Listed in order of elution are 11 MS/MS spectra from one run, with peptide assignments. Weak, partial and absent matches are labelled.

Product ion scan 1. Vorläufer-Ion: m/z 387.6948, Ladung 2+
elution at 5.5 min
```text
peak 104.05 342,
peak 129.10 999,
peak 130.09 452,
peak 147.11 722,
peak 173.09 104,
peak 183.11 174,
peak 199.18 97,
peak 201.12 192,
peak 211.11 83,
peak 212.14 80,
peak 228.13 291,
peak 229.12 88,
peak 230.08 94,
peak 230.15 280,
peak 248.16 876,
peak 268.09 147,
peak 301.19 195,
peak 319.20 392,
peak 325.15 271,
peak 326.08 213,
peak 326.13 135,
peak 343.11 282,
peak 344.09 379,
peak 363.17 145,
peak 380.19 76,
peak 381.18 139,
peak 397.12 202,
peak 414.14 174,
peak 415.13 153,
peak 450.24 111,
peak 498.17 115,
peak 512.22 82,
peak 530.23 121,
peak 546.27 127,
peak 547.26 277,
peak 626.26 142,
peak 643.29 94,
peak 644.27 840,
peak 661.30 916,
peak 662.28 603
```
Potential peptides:
1. LD[Dehydrated]NMATK (0.70)
2. LDNMAT[Dehydrated]K (0.05)
Positional isomers that this scan does not fully resolve.
Fragment matches for the first candidate:
```text
peak 104.05 342 [M immonium],
peak 129.10 999 [y1-H2O],
peak 130.09 452 [y1-NH3],
peak 147.11 722 [y1],
peak 173.09 104 [int(AT)],
peak 183.11 174 [a2],
peak 199.18 97 [unknown],
peak 201.12 192 [unknown],
peak 211.11 83 [b2],
peak 212.14 80 [unknown],
peak 228.13 291 [unknown],
peak 229.12 88 [unknown],
peak 230.08 94 [unknown],
peak 230.15 280 [y2-H2O],
peak 248.16 876 [y2],
peak 268.09 147 [unknown],
peak 301.19 195 [y3-H2O],
peak 319.20 392 [y3],
peak 325.15 271 [b3],
peak 326.08 213 [unknown],
peak 326.13 135 [unknown],
peak 343.11 282 [int(D[Dehydrated]NM)],
peak 344.09 379 [unknown],
peak 363.17 145 [unknown],
peak 380.19 76 [unknown],
peak 381.18 139 [unknown],
peak 397.12 202 [unknown],
peak 414.14 174 [int(D[Dehydrated]NMA)],
peak 415.13 153 [unknown],
peak 450.24 111 [y4],
peak 498.17 115 [unknown],
peak 512.22 82 [unknown],
peak 530.23 121 [unknown],
peak 546.27 127 [y5-H2O],
peak 547.26 277 [y5-NH3],
peak 626.26 142 [unknown],
peak 643.29 94 [y6-H2O],
peak 644.27 840 [y6-NH3],
peak 661.30 916 [y6],
peak 662.28 603 [unknown]
```

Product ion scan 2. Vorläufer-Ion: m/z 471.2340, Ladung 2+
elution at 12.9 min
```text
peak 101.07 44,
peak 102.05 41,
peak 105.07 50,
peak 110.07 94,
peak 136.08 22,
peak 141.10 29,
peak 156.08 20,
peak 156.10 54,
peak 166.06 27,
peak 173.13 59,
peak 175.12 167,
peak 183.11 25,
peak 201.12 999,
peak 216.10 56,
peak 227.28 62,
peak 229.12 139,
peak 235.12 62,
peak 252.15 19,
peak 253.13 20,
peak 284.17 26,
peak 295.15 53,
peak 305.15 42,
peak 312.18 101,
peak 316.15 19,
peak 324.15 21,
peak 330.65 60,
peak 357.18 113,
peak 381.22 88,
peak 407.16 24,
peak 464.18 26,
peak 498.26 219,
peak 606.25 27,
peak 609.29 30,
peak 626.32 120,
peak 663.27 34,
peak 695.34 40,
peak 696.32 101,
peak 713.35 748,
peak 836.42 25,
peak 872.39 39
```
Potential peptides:
1. DISQWHR (0.99)
Fragment matches:
```text
peak 101.07 44 [Q immonium],
peak 102.05 41 [unknown],
peak 105.07 50 [unknown],
peak 110.07 94 [H immonium],
peak 136.08 22 [unknown],
peak 141.10 29 [unknown],
peak 156.08 20 [unknown],
peak 156.10 54 [unknown],
peak 166.06 27 [unknown],
peak 173.13 59 [unknown],
peak 175.12 167 [y1],
peak 183.11 25 [unknown],
peak 201.12 999 [a2],
peak 216.10 56 [int(SQ)],
peak 227.28 62 [unknown],
peak 229.12 139 [b2],
peak 235.12 62 [unknown],
peak 252.15 19 [unknown],
peak 253.13 20 [unknown],
peak 284.17 26 [unknown],
peak 295.15 53 [y2-NH3],
peak 305.15 42 [y4-NH3++],
peak 312.18 101 [y2],
peak 316.15 19 [b3],
peak 324.15 21 [int(WH)],
peak 330.65 60 [unknown],
peak 357.18 113 [y5++],
peak 381.22 88 [unknown],
peak 407.16 24 [unknown],
peak 464.18 26 [unknown],
peak 498.26 219 [y3],
peak 606.25 27 [unknown],
peak 609.29 30 [y4-NH3],
peak 626.32 120 [y4],
peak 663.27 34 [unknown],
peak 695.34 40 [y5-H2O],
peak 696.32 101 [y5-NH3],
peak 713.35 748 [y5],
peak 836.42 25 [unknown],
peak 872.39 39 [unknown]
```

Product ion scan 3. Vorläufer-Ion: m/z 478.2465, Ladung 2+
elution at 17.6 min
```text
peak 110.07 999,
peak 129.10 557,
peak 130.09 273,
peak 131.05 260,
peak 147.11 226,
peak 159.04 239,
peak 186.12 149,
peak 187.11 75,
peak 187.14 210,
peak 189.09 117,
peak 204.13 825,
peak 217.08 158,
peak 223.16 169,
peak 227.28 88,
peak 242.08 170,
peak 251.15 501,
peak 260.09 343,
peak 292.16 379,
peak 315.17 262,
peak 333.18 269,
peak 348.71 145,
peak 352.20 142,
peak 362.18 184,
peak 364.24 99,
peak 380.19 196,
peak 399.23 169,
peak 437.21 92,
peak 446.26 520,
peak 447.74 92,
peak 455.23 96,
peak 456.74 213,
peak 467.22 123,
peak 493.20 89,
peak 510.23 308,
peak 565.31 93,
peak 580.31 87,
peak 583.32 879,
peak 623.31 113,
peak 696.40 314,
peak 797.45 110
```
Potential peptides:
1. [Carbamyl]-DTLHLEGK (0.90)
Fragment matches:
```text
peak 110.07 999 [H immonium],
peak 129.10 557 [y1-H2O],
peak 130.09 273 [y1-NH3],
peak 131.05 260 [a1],
peak 147.11 226 [y1],
peak 159.04 239 [b1],
peak 186.12 149 [y2-H2O],
peak 187.11 75 [y2-NH3],
peak 187.14 210 [unknown],
peak 189.09 117 [unknown],
peak 204.13 825 [y2],
peak 217.08 158 [unknown],
peak 223.16 169 [int(LH-CO)],
peak 227.28 88 [unknown],
peak 242.08 170 [b2-H2O],
peak 251.15 501 [int(LH)],
peak 260.09 343 [b2],
peak 292.16 379 [y5++],
peak 315.17 262 [y3-H2O],
peak 333.18 269 [y3],
peak 348.71 145 [y6++],
peak 352.20 142 [int(TLH)],
peak 362.18 184 [int(HLE-H2O)],
peak 364.24 99 [int(LHL)],
peak 380.19 196 [int(HLE)],
peak 399.23 169 [y7++],
peak 437.21 92 [int(HLEG)],
peak 446.26 520 [y4],
peak 447.74 92 [unknown],
peak 455.23 96 [unknown],
peak 456.74 213 [unknown],
peak 467.22 123 [unknown],
peak 493.20 89 [unknown],
peak 510.23 308 [b4],
peak 565.31 93 [y5-H2O],
peak 580.31 87 [unknown],
peak 583.32 879 [y5],
peak 623.31 113 [b5],
peak 696.40 314 [y6],
peak 797.45 110 [y7]
```

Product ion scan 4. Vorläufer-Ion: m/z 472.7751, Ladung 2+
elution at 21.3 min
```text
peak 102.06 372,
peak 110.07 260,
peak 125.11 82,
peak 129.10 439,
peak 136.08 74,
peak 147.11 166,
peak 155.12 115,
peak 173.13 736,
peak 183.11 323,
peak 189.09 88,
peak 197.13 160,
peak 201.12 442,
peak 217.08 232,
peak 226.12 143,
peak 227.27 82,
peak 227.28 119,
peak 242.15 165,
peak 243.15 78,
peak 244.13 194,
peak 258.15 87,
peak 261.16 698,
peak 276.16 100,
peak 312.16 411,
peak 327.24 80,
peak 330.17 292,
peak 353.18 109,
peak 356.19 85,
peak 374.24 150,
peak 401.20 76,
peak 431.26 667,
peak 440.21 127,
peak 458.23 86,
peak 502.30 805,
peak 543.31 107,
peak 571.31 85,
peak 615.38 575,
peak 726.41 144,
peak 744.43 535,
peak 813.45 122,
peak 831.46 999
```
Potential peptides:
1. LSELAGLNK (0.99)
Fragment matches:
```text
peak 102.06 372 [E immonium],
peak 110.07 260 [unknown],
peak 125.11 82 [unknown],
peak 129.10 439 [y1-H2O],
peak 136.08 74 [unknown],
peak 147.11 166 [y1],
peak 155.12 115 [unknown],
peak 173.13 736 [a2],
peak 183.11 323 [b2-H2O],
peak 189.09 88 [int(SE-CO)],
peak 197.13 160 [unknown],
peak 201.12 442 [b2],
peak 217.08 232 [int(SE)],
peak 226.12 143 [unknown],
peak 227.27 82 [unknown],
peak 227.28 119 [unknown],
peak 242.15 165 [int(LAG)],
peak 243.15 78 [y2-H2O],
peak 244.13 194 [y2-NH3],
peak 258.15 87 [unknown],
peak 261.16 698 [y2],
peak 276.16 100 [unknown],
peak 312.16 411 [b3-H2O],
peak 327.24 80 [unknown],
peak 330.17 292 [b3],
peak 353.18 109 [unknown],
peak 356.19 85 [int(AGLN)],
peak 374.24 150 [y3],
peak 401.20 76 [int(SELA)],
peak 431.26 667 [y4],
peak 440.21 127 [unknown],
peak 458.23 86 [unknown],
peak 502.30 805 [y5],
peak 543.31 107 [a6],
peak 571.31 85 [b6],
peak 615.38 575 [y6],
peak 726.41 144 [y7-H2O],
peak 744.43 535 [y7],
peak 813.45 122 [y8-H2O],
peak 831.46 999 [y8]
```

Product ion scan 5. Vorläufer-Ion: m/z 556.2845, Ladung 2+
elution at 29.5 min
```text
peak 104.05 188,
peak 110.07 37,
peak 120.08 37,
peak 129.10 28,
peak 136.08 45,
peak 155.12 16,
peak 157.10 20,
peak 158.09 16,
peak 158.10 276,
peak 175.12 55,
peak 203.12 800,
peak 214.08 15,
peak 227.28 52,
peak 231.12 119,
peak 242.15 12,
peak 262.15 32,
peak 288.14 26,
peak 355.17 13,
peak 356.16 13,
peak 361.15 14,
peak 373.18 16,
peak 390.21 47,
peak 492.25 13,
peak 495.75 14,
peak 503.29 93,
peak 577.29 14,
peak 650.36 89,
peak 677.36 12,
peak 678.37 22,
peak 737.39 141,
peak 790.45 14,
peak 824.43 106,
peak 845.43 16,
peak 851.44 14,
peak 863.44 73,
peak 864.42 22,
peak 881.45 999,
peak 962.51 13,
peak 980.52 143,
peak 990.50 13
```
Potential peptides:
1. MVGSSFLQSR (0.99)
Fragment matches:
```text
peak 104.05 188 [M immonium],
peak 110.07 37 [unknown],
peak 120.08 37 [F immonium],
peak 129.10 28 [int(VG-CO)],
peak 136.08 45 [unknown],
peak 155.12 16 [unknown],
peak 157.10 20 [int(VG)],
peak 158.09 16 [y1-NH3],
peak 158.10 276 [unknown],
peak 175.12 55 [y1],
peak 203.12 800 [a2],
peak 214.08 15 [unknown],
peak 227.28 52 [unknown],
peak 231.12 119 [b2],
peak 242.15 12 [int(LQ)],
peak 262.15 32 [y2],
peak 288.14 26 [b3],
peak 355.17 13 [unknown],
peak 356.16 13 [unknown],
peak 361.15 14 [unknown],
peak 373.18 16 [y3-NH3],
peak 390.21 47 [y3],
peak 492.25 13 [unknown],
peak 495.75 14 [unknown],
peak 503.29 93 [y4],
peak 577.29 14 [unknown],
peak 650.36 89 [y5],
peak 677.36 12 [unknown],
peak 678.37 22 [unknown],
peak 737.39 141 [y6],
peak 790.45 14 [unknown],
peak 824.43 106 [y7],
peak 845.43 16 [unknown],
peak 851.44 14 [unknown],
peak 863.44 73 [y8-H2O],
peak 864.42 22 [y8-NH3],
peak 881.45 999 [y8],
peak 962.51 13 [y9-H2O],
peak 980.52 143 [y9],
peak 990.50 13 [unknown]
```

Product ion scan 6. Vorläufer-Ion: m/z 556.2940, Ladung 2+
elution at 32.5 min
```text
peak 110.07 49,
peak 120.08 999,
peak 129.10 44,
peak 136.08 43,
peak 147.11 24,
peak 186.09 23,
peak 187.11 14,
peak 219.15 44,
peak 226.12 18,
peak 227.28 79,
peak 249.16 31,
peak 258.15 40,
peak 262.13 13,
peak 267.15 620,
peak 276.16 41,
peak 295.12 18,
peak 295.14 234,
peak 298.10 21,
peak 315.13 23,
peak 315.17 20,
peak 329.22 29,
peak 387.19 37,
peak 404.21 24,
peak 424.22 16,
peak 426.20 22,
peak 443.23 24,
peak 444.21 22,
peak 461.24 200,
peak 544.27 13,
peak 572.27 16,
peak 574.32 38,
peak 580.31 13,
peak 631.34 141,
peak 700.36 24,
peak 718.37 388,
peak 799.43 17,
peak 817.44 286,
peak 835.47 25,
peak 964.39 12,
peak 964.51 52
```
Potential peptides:
1. FFVSGIGQEK (0.99)
Fragment matches:
```text
peak 110.07 49 [unknown],
peak 120.08 999 [F immonium],
peak 129.10 44 [y1-H2O],
peak 136.08 43 [unknown],
peak 147.11 24 [y1],
peak 186.09 23 [int(GQ)],
peak 187.11 14 [int(VS)],
peak 219.15 44 [unknown],
peak 226.12 18 [unknown],
peak 227.28 79 [unknown],
peak 249.16 31 [unknown],
peak 258.15 40 [y2-H2O],
peak 262.13 13 [unknown],
peak 267.15 620 [a2],
peak 276.16 41 [y2],
peak 295.12 18 [unknown],
peak 295.14 234 [b2],
peak 298.10 21 [unknown],
peak 315.13 23 [int(GQE)],
peak 315.17 20 [int(SGIG)],
peak 329.22 29 [unknown],
peak 387.19 37 [y3-NH3],
peak 404.21 24 [y3],
peak 424.22 16 [unknown],
peak 426.20 22 [unknown],
peak 443.23 24 [y4-H2O],
peak 444.21 22 [y4-NH3],
peak 461.24 200 [y4],
peak 544.27 13 [unknown],
peak 572.27 16 [unknown],
peak 574.32 38 [y5],
peak 580.31 13 [unknown],
peak 631.34 141 [y6],
peak 700.36 24 [y7-H2O],
peak 718.37 388 [y7],
peak 799.43 17 [y8-H2O],
peak 817.44 286 [y8],
peak 835.47 25 [unknown],
peak 964.39 12 [unknown],
peak 964.51 52 [y9]
```

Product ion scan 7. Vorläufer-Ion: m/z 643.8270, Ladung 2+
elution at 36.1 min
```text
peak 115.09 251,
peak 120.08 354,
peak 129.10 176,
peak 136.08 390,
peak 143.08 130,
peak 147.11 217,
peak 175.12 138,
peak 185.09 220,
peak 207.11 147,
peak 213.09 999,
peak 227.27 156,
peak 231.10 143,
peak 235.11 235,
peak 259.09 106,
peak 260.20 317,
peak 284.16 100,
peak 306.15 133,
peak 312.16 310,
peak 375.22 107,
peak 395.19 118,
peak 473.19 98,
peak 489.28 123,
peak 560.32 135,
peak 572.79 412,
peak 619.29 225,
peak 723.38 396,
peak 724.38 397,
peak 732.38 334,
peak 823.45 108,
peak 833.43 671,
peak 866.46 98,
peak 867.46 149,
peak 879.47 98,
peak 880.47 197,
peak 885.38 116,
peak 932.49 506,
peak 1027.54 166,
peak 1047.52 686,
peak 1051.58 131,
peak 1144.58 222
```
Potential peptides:
1. AAPDVTLEDDLK (0.99)
Fragment matches:
```text
peak 115.09 251 [a2],
peak 120.08 354 [unknown],
peak 129.10 176 [y1-H2O],
peak 136.08 390 [unknown],
peak 143.08 130 [b2],
peak 147.11 217 [y1],
peak 175.12 138 [unknown],
peak 185.09 220 [int(PD-CO)],
peak 207.11 147 [unknown],
peak 213.09 999 [int(PD)],
peak 227.27 156 [unknown],
peak 231.10 143 [unknown],
peak 235.11 235 [unknown],
peak 259.09 106 [unknown],
peak 260.20 317 [y2],
peak 284.16 100 [unknown],
peak 306.15 133 [unknown],
peak 312.16 310 [int(PDV)],
peak 375.22 107 [y3],
peak 395.19 118 [unknown],
peak 473.19 98 [int(LEDD)],
peak 489.28 123 [unknown],
peak 560.32 135 [unknown],
peak 572.79 412 [y10++],
peak 619.29 225 [y5],
peak 723.38 396 [unknown],
peak 724.38 397 [unknown],
peak 732.38 334 [y6],
peak 823.45 108 [unknown],
peak 833.43 671 [y7],
peak 866.46 98 [unknown],
peak 867.46 149 [unknown],
peak 879.47 98 [unknown],
peak 880.47 197 [unknown],
peak 885.38 116 [unknown],
peak 932.49 506 [y8],
peak 1027.54 166 [unknown],
peak 1047.52 686 [y9],
peak 1051.58 131 [unknown],
peak 1144.58 222 [y10]
```

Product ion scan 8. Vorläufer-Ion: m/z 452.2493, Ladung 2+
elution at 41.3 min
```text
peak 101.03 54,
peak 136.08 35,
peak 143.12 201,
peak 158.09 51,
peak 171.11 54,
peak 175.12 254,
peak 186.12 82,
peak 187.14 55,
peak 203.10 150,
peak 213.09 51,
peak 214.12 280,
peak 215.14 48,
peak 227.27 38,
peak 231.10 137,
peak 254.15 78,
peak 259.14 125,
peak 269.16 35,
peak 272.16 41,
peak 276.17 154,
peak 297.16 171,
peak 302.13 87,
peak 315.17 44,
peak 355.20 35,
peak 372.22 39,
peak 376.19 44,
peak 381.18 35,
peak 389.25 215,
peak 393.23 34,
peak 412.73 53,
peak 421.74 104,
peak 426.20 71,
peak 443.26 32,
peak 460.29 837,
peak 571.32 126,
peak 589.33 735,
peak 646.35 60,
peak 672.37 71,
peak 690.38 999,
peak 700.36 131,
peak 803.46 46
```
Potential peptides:
1. [Carbamyl]-GLTEALTR (0.90)
Fragment matches:
```text
peak 101.03 54 [b1],
peak 136.08 35 [unknown],
peak 143.12 201 [unknown],
peak 158.09 51 [y1-NH3],
peak 171.11 54 [unknown],
peak 175.12 254 [y1],
peak 186.12 82 [a2],
peak 187.14 55 [int(LT-CO)],
peak 203.10 150 [int(TE-CO)],
peak 213.09 51 [int(TE-H2O)],
peak 214.12 280 [b2],
peak 215.14 48 [int(LT)],
peak 227.27 38 [unknown],
peak 231.10 137 [int(TE)],
peak 254.15 78 [unknown],
peak 259.14 125 [y2-NH3],
peak 269.16 35 [unknown],
peak 272.16 41 [unknown],
peak 276.17 154 [y2],
peak 297.16 171 [b3-H2O],
peak 302.13 87 [int(TEA)],
peak 315.17 44 [b3],
peak 355.20 35 [unknown],
peak 372.22 39 [y3-NH3],
peak 376.19 44 [unknown],
peak 381.18 35 [unknown],
peak 389.25 215 [y3],
peak 393.23 34 [y7-H2O++],
peak 412.73 53 [unknown],
peak 421.74 104 [unknown],
peak 426.20 71 [b4-H2O],
peak 443.26 32 [y4-NH3],
peak 460.29 837 [y4],
peak 571.32 126 [y5-H2O],
peak 589.33 735 [y5],
peak 646.35 60 [unknown],
peak 672.37 71 [y6-H2O],
peak 690.38 999 [y6],
peak 700.36 131 [unknown],
peak 803.46 46 [y7]
```

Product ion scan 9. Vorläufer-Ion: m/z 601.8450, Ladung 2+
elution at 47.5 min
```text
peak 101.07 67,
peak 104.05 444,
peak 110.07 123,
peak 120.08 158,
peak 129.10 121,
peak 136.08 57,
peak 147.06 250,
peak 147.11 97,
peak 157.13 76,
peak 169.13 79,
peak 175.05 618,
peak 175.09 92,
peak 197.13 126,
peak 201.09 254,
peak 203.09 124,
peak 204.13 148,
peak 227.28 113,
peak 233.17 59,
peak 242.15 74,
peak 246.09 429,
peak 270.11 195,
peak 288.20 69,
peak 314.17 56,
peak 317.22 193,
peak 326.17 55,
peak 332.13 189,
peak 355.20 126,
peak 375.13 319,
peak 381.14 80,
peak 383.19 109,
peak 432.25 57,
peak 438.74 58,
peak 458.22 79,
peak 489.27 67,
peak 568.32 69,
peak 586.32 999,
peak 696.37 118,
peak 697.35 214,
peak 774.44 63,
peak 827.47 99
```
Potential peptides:
1. ALMLLQESIGK (0.65)
Fragment matches:
```text
peak 101.07 67 [Q immonium],
peak 104.05 444 [M immonium],
peak 110.07 123 [unknown],
peak 120.08 158 [unknown],
peak 129.10 121 [y1-H2O],
peak 136.08 57 [unknown],
peak 147.06 250 [unknown],
peak 147.11 97 [y1],
peak 157.13 76 [a2],
peak 169.13 79 [unknown],
peak 175.05 618 [unknown],
peak 175.09 92 [unknown],
peak 197.13 126 [unknown],
peak 201.09 254 [unknown],
peak 203.09 124 [unknown],
peak 204.13 148 [y2],
peak 227.28 113 [unknown],
peak 233.17 59 [unknown],
peak 242.15 74 [unknown],
peak 246.09 429 [unknown],
peak 270.11 195 [unknown],
peak 288.20 69 [unknown],
peak 314.17 56 [unknown],
peak 317.22 193 [y3],
peak 326.17 55 [unknown],
peak 332.13 189 [unknown],
peak 355.20 126 [unknown],
peak 375.13 319 [unknown],
peak 381.14 80 [unknown],
peak 383.19 109 [unknown],
peak 432.25 57 [unknown],
peak 438.74 58 [unknown],
peak 458.22 79 [unknown],
peak 489.27 67 [unknown],
peak 568.32 69 [unknown],
peak 586.32 999 [unknown],
peak 696.37 118 [unknown],
peak 697.35 214 [unknown],
peak 774.44 63 [y7],
peak 827.47 99 [unknown]
```

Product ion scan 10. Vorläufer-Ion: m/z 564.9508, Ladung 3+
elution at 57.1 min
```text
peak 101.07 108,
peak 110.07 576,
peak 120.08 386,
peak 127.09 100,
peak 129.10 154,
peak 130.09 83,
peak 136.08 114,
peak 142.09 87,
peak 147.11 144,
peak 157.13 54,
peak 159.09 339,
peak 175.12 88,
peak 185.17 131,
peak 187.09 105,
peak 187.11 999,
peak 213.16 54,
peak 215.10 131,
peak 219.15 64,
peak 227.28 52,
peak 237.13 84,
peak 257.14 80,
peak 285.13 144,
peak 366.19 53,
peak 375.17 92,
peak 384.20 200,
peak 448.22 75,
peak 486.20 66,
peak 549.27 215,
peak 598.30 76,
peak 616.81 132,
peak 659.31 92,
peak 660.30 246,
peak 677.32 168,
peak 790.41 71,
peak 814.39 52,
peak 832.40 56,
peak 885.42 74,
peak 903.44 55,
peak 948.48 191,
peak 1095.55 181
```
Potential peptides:
1. DVFVHFSAIQTN[Ammonia-loss]GFK (0.70)
Fragment matches:
```text
peak 101.07 108 [Q immonium],
peak 110.07 576 [H immonium],
peak 120.08 386 [F immonium],
peak 127.09 100 [unknown],
peak 129.10 154 [y1-H2O],
peak 130.09 83 [y1-NH3],
peak 136.08 114 [unknown],
peak 142.09 87 [unknown],
peak 147.11 144 [y1],
peak 157.13 54 [unknown],
peak 159.09 339 [unknown],
peak 175.12 88 [unknown],
peak 185.17 131 [unknown],
peak 187.09 105 [unknown],
peak 187.11 999 [a2],
peak 213.16 54 [unknown],
peak 215.10 131 [b2],
peak 219.15 64 [unknown],
peak 227.28 52 [unknown],
peak 237.13 84 [int(VH)],
peak 257.14 80 [int(HF-CO)],
peak 285.13 144 [int(HF)],
peak 366.19 53 [unknown],
peak 375.17 92 [unknown],
peak 384.20 200 [int(FVH)],
peak 448.22 75 [y4],
peak 486.20 66 [unknown],
peak 549.27 215 [y5],
peak 598.30 76 [b5],
peak 616.81 132 [y11++],
peak 659.31 92 [y6-H2O],
peak 660.30 246 [y6-NH3],
peak 677.32 168 [y6],
peak 790.41 71 [y7],
peak 814.39 52 [b7-H2O],
peak 832.40 56 [b7],
peak 885.42 74 [b8-H2O],
peak 903.44 55 [b8],
peak 948.48 191 [y9],
peak 1095.55 181 [y10]
```

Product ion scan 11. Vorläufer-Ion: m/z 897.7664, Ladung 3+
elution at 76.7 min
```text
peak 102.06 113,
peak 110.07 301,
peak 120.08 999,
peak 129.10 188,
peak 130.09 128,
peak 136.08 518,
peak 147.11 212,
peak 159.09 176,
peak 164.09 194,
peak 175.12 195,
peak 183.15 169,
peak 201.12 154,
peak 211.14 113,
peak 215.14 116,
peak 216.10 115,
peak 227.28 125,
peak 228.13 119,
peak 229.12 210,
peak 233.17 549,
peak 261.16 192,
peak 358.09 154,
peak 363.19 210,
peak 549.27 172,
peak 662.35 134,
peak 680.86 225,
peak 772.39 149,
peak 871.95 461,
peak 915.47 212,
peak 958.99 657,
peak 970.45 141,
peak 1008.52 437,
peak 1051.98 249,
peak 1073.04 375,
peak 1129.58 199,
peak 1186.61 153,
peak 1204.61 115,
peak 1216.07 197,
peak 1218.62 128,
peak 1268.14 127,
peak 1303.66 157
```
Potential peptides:
1. FLNTLYTMGPSPEPNMTILWSEK + a sodium ion in place of a proton (+21.982 Da) (site open) (0.40)
Fragment matches:
```text
peak 102.06 113 [E immonium],
peak 110.07 301 [unknown],
peak 120.08 999 [F immonium],
peak 129.10 188 [y1-H2O],
peak 130.09 128 [y1-NH3],
peak 136.08 518 [Y immonium],
peak 147.11 212 [y1],
peak 159.09 176 [W immonium],
peak 164.09 194 [unknown],
peak 175.12 195 [unknown],
peak 183.15 169 [unknown],
peak 201.12 154 [unknown],
peak 211.14 113 [unknown],
peak 215.14 116 [int(TL)],
peak 216.10 115 [int(NT)],
peak 227.28 125 [unknown],
peak 228.13 119 [int(LN)],
peak 229.12 210 [unknown],
peak 233.17 549 [a2],
peak 261.16 192 [b2],
peak 358.09 154 [unknown],
peak 363.19 210 [y3],
peak 549.27 172 [y4],
peak 662.35 134 [y5],
peak 680.86 225 [unknown],
peak 772.39 149 [unknown],
peak 871.95 461 [unknown],
peak 915.47 212 [unknown],
peak 958.99 657 [unknown],
peak 970.45 141 [y17++],
peak 1008.52 437 [unknown],
peak 1051.98 249 [y18++],
peak 1073.04 375 [unknown],
peak 1129.58 199 [unknown],
peak 1186.61 153 [unknown],
peak 1204.61 115 [unknown],
peak 1216.07 197 [y21++],
peak 1218.62 128 [y10],
peak 1268.14 127 [unknown],
peak 1303.66 157 [unknown]
```

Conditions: Protein cleavage by trypsin. Precursor fragmentation: HCD.